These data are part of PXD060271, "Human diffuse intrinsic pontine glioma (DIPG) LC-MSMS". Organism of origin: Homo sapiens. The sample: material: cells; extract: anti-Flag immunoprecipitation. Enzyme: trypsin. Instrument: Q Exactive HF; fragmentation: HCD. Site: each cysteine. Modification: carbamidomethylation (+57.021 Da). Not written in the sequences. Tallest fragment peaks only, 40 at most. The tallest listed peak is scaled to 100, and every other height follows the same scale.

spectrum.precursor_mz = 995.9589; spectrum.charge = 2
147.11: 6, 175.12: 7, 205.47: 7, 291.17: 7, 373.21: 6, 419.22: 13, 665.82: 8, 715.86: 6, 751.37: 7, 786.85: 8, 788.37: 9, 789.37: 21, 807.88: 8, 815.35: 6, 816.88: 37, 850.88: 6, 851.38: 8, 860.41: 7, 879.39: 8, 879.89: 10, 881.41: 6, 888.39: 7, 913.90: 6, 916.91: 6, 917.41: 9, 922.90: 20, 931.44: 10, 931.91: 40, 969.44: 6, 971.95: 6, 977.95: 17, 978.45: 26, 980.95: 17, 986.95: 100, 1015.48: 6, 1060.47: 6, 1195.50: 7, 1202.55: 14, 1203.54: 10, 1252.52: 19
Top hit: ASAEGPLLGPEAAPSGEGAGSK and a calcium ion in place of two protons (+37.947 Da), position not fixed by the fragments - 90%
Protein match: Protein cholesin (CHLSN, Q9BRJ6)
Protein's organism: Homo sapiens
Peak annotations: 147.11 y1, 291.17 y3, 419.22 y5, 789.37 y9, 860.41 y10, 931.44 y11, 1195.50 y13, 1252.52 y14, 788.37 y17(2+), 816.88 y18(2+), 881.41 y19(2+), 916.91 y20(2+), 1060.47 b11, 1202.55 b13, 807.88 y18-18(2+), 986.95 p-18(2+), 917.41 y20(2+) isotope